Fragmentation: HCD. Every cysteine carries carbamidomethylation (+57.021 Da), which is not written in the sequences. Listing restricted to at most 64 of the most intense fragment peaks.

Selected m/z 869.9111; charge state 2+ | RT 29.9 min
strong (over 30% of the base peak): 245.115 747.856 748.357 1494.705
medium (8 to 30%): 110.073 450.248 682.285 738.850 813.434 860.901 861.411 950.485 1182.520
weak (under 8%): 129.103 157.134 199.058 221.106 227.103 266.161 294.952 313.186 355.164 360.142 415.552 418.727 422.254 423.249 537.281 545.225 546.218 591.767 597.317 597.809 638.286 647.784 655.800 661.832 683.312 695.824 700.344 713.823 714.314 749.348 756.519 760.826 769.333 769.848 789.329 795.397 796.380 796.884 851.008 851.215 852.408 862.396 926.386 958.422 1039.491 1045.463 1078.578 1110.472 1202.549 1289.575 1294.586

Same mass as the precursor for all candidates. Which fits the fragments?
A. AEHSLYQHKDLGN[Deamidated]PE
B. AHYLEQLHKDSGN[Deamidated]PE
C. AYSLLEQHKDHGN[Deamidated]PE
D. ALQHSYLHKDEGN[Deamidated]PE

Selected: D, ALQHSYLHKDEGN[Deamidated]PE.

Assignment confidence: firm
Fragment assignments: 110.07 Imm-H, 157.13 a2, 227.10 y2-H2O, 245.12 y2, 266.16 int(HK), 313.19 b3, 360.14 y3, 422.25 a4, 450.25 b4, 537.28 b5, 546.22 y5, 597.32 b10^2, 661.83 b11^2, 683.31 b6-NH3, 700.34 b6, 713.82 y12^2, 738.85 b13-H2O^2, 747.86 b13^2, 748.36 b13^2 isotope, 769.33 y13-NH3^2, 789.33 y7, 796.38 b14^2, 796.88 b14^2 isotope, 813.43 b7, 860.90 precursor-H2O^2, 861.41 precursor-NH3^2, 926.39 y8, 950.49 b8, 1039.49 y9, 1078.58 b9, 1202.55 y10, 1289.58 y11, 1494.71 b13